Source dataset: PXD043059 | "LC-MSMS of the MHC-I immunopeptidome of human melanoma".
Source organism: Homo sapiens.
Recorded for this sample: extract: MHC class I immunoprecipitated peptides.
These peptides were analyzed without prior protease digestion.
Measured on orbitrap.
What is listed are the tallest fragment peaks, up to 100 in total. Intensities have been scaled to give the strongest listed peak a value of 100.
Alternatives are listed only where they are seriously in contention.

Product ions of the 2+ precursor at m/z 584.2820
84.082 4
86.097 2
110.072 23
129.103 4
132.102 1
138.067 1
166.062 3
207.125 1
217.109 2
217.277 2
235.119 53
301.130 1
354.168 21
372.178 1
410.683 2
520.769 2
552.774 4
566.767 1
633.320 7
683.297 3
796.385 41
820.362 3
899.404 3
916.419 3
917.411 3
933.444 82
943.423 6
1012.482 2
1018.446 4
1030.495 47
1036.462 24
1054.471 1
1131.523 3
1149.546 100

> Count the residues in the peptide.
The peptide has 9 residues.

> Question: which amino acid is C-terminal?
The residue is leucine or isoleucine (L/I).

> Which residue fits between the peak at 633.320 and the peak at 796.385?
A difference of 163.065 is observed; it matches tyrosine (Y), residue mass 163.063.

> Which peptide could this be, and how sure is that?
#1 HPHYSREEL 0.99

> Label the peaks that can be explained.
  86.097 imm. L/I
  110.072 imm. H
  132.102 y1
  207.125 a2
  217.109 b2-H2O
  235.119 b2
  301.130 int. HY
  354.168 b3-H2O
  372.178 b3
  633.320 y5
  796.385 y6
  916.419 y7-NH3
  933.444 y7
  1012.482 y8-H2O
  1018.446 b8-H2O
  1030.495 y8
  1036.462 b8

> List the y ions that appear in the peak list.
y1, y5, y6, y7 and y8.

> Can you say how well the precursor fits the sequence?
Theoretical m/z 584.2807; mass error +2.2 ppm.

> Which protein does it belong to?
Protein EURL homolog (EURL, Q9NYK6), residues 214 to 222.